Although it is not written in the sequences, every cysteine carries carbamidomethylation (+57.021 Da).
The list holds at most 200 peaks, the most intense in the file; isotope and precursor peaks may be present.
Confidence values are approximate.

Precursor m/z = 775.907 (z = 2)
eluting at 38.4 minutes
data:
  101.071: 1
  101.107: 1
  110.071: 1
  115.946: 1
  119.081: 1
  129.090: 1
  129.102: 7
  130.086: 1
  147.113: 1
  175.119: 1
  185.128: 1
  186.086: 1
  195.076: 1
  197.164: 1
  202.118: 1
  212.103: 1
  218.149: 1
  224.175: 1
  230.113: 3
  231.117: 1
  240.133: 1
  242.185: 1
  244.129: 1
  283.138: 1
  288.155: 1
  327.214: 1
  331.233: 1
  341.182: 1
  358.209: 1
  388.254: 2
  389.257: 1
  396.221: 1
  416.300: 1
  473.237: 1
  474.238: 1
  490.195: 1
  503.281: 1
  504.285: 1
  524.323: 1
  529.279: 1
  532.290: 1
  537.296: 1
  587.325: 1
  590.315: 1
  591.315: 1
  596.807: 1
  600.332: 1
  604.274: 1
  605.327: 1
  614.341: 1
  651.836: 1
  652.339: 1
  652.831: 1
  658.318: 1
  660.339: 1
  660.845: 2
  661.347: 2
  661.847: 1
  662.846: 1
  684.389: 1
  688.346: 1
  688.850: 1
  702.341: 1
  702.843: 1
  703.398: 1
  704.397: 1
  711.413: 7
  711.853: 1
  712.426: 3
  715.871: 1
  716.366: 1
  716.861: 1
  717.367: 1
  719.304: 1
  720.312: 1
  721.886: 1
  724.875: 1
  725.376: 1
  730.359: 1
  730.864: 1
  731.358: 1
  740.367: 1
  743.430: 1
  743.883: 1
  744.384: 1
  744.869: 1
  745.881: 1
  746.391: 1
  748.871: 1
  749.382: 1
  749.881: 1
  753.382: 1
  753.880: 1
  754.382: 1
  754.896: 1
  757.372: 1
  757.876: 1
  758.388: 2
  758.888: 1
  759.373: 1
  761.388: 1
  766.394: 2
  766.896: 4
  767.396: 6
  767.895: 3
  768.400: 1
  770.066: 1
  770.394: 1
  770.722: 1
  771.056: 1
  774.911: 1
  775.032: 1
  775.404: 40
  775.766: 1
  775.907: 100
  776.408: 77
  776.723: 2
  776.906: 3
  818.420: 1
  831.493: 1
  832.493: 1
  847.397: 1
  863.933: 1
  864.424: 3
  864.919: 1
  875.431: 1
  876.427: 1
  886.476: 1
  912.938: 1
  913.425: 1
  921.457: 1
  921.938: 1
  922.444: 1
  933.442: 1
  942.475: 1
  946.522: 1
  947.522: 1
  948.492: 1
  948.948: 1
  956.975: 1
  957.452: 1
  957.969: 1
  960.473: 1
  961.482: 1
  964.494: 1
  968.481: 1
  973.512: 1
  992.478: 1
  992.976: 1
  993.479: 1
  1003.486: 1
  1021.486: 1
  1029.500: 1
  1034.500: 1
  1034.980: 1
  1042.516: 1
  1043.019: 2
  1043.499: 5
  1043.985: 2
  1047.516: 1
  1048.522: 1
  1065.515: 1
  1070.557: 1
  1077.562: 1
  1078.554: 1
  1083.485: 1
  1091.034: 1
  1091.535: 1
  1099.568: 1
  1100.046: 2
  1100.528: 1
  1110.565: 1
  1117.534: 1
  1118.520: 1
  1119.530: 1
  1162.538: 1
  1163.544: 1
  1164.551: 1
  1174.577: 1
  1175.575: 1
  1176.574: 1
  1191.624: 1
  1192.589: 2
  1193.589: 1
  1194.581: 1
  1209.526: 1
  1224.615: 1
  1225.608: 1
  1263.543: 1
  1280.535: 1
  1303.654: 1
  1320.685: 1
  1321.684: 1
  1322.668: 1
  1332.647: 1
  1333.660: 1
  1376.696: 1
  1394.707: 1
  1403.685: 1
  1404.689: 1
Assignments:
y1: 175.119
y5: 587.325
y6: 716.366
y8: 886.476
y9: 973.512
y10: 1110.565
y12: 1224.615
b3: 327.214
b10: 964.494
b11: 1077.562
b12: 1191.624
b13++: 660.339
b14: 1376.696
b14++: 688.850
b9-NH3: 818.420
b12-NH3: 1174.577
b13-NH3++: 651.836
prec-H2O++: 766.896
prec-NH3++: 767.396
prec++: 775.907
Q immonium: 101.071
H immonium: 110.071
b13-NH3++ isotope: 652.339
y6 isotope: 717.367
prec-NH3++ isotope: 767.895
prec-NH3++ 2nd isotope: 768.400
prec++ isotope: 776.408
prec++ 2nd isotope: 776.906
b12-NH3 isotope: 1175.575
b12-NH3 2nd isotope: 1176.574
y12 isotope: 1225.608
Sequence: GLRGGHSGLEINQGR (0.99)
PTMs: none
Chemical formula: C63H107N25O21
Calculated monoisotopic mass: 1549.8073 Da
Explained intensity: 56%
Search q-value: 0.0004
Order not shown by the fragments: G1-R3, G8-L9

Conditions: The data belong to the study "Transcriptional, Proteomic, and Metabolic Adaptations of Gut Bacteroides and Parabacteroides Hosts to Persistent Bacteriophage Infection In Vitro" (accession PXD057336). The digesting enzyme was trypsin. The fragmentation method was HCD, and the measurements were made on Orbitrap Exploris 480.